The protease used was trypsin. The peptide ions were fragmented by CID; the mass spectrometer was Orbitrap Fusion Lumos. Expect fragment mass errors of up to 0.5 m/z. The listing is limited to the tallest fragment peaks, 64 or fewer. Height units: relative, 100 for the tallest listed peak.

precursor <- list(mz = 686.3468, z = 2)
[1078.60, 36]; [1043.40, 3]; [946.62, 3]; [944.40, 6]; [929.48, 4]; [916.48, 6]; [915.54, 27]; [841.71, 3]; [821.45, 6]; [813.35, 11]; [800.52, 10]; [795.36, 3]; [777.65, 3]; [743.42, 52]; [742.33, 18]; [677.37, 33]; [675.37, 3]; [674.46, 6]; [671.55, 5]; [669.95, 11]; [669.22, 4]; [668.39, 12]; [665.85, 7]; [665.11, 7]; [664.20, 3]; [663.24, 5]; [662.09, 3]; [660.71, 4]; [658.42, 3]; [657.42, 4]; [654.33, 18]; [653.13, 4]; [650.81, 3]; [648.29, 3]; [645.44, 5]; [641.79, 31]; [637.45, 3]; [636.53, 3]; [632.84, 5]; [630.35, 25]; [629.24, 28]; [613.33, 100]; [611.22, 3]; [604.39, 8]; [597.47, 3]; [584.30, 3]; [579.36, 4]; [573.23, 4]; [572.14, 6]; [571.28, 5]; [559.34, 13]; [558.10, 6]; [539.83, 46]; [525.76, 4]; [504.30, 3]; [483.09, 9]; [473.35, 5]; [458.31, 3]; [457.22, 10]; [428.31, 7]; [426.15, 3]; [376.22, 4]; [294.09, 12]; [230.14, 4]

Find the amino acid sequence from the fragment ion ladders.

The neutral mass of the precursor (m/z 686.3468, 2+) is 1370.679 Da.

The y ladder begins at 19.018 (water plus a proton) and is read from the C-terminus:
y 294.09: +275.07 = a mass that would fit C(+57.02) + D, or F + Q, or M(+15.99) + Q
y 457.22: +163.13 = Y
y 572.14: +114.92 = D
y 629.24: +57.10 = G
y 742.33: +113.09 = L/I
y 813.35: +71.02 = A
y 944.40: +131.05 = M
y 1043.40: +99.00 = V
Delta mass, final y ion to intact peptide (MH+): 328.29 = V with the terminal +229.16

b series, read from the N-terminus, beginning at a proton (1.007):
b2 428.31: +427.30 = a mass that would fit P + T, or V + V, after taking off the terminal +229.16
b3 559.34: +131.03 = M
b4 630.35: +71.01 = A
b5 743.42: +113.07 = L/I
b6 800.52: +57.10 = G
b7 915.54: +115.02 = D
b8 1078.60: +163.06 = Y
MH+ less water exceeds the last b ion by 275.08, corresponding to a mass that would fit C(+57.02) + D, or F + Q, or M(+15.99) + Q

Reading, N- to C-terminus: [+229.1629]-VVMALGDY<gap 275.07> (unresolved stretches are given as masses). L stands for leucine or isoleucine, which have the same mass.

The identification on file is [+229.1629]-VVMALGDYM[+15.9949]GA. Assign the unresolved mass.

- M[+15.9949]GA: calculated 275.094, observed 275.07
Its calculated mass is 1370.678 Da, and the precursor gives 1370.679.

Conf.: firm
Labelled peaks: {"b5": 743.42, "b8": 1078.60, "prec-H2O++": 677.37, "y6": 629.24, "b7": 915.54, "b4": 630.35, "y7": 742.33, "b3": 559.34, "y3": 294.09, "y8": 813.35, "b6": 800.52, "y4": 457.22, "b2": 428.31, "y9": 944.40, "y5": 572.14, "b7 13C": 916.48, "y4 13C": 458.31, "y6-H2O": 611.22, "y10": 1043.40, "y8-H2O": 795.36}